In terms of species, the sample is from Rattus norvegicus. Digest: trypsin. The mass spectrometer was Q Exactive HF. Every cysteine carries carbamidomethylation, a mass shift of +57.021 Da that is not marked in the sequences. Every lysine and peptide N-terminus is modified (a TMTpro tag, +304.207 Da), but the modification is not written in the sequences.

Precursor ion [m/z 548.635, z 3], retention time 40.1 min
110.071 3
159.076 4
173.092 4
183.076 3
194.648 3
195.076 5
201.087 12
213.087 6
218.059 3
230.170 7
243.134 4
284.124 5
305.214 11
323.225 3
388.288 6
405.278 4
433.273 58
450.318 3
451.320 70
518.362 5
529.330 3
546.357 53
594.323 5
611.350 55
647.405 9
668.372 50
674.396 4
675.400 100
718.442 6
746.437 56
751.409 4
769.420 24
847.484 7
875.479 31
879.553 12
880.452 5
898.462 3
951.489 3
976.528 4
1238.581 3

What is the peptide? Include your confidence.
QLEAETGCK
Estimated confidence: firm, 99%
Runners-up: n/a

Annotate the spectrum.
| m/z | ion |
|---|---|
| 159.08 | int(TG) |
| 173.09 | int(EA-CO) |
| 183.08 | int(EA-H2O) |
| 201.09 | int(EA) |
| 218.06 | int(GC) |
| 243.13 | int(LE) |
| 305.21 | intact tag |
| 405.28 | a1 |
| 433.27 | b1 |
| 451.32 | y1 |
| 518.36 | a2 |
| 529.33 | b2-NH3 |
| 546.36 | b2 |
| 594.32 | y2-NH3 |
| 611.35 | y2 |
| 647.41 | a3 |
| 668.37 | y3 |
| 675.40 | b3 |
| 718.44 | a4 |
| 746.44 | b4 |
| 751.41 | y4-H2O |
| 769.42 | y4 |
| 847.48 | a5 |
| 875.48 | b5 |
| 880.45 | y5-H2O |
| 898.46 | y5 |
| 951.49 | y6-H2O |
| 976.53 | b6 |

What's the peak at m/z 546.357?
The annotation at m/z 546.357 is b2, which stands for the first 2 residues (QL), charge 1+.

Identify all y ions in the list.
y1, y2, y3, y4 and y5.

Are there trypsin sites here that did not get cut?
Zero missed sites.